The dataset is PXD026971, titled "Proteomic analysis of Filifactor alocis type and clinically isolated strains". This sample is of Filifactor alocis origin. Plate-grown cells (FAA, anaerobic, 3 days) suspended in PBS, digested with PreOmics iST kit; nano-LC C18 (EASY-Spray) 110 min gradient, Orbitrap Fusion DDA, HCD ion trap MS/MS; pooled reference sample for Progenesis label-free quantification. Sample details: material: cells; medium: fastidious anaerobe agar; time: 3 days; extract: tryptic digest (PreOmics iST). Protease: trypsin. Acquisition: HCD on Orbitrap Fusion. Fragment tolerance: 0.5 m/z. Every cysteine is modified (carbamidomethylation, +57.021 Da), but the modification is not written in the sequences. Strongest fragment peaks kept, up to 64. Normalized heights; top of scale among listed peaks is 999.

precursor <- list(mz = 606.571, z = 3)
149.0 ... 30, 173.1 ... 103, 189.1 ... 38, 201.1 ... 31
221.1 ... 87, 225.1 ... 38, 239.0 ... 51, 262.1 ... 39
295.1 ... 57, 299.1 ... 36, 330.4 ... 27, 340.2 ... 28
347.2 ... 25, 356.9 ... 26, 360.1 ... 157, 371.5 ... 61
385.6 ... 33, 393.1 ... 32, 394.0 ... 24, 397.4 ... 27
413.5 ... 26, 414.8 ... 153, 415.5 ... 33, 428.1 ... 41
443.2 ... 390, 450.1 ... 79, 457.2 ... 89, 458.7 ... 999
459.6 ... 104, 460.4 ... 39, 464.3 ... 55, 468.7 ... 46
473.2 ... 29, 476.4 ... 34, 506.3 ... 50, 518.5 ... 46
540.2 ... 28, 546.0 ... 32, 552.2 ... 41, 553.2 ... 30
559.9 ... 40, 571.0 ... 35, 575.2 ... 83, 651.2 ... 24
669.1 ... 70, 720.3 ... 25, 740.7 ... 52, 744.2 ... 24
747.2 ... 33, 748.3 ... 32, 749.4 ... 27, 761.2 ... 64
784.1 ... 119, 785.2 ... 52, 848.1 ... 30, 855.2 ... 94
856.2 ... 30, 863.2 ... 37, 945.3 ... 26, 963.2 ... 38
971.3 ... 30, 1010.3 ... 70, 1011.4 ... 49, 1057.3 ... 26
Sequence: DTDRN[Deamidated]GTSDADEDYDK, highly likely, 85%
Chemical formula: C70H104N20O37
Calculated monoisotopic mass: 1816.6871 Da
Cleavages seen: 7 of 15
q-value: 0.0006
Measured neutral mass: 1816.691 Da
Fragment annotation:
  262.1 y2
  540.2 y4
  575.2 b11^2
  651.2 y5-18
  669.1 y5
  761.2 b7
  784.1 y6
  785.2 y6 isotope
  848.1 b8
  855.2 y7
  856.2 y7 isotope
  963.2 b9
  1057.3 y9